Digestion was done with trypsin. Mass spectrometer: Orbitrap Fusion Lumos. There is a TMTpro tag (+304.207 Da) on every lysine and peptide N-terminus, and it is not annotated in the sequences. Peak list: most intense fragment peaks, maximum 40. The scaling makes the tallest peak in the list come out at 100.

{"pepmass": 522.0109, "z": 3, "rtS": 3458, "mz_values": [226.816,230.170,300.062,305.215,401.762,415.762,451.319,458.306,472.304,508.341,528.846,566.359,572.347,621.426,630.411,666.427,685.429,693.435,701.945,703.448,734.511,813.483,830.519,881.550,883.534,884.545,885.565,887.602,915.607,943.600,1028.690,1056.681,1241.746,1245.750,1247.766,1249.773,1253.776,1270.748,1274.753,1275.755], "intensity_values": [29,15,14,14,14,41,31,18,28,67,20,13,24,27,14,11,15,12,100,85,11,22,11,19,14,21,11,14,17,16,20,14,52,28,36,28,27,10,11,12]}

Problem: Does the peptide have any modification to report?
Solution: No, none.

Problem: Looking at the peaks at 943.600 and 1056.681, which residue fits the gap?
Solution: The spacing of 113.081 matches leucine or isoleucine (L/I), whose residue mass is 113.084.

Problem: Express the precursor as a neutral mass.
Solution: 1563.011 Da, the result of (m/z minus 1.00728) times 3.

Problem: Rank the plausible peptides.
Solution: RQLQLIGK
Estimated confidence: 99%

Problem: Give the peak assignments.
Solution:
451.32 → y1
508.34 → y2
621.43 → y3
734.51 → y4
830.52 → b4
415.76 → b4^2+
943.60 → b5
472.30 → b5^2+
1056.68 → b6
528.85 → b6^2+
572.35 → b2-NH3
685.43 → b3-NH3
813.48 → b4-NH3
915.61 → a5
1028.69 → a6
305.22 → whole tag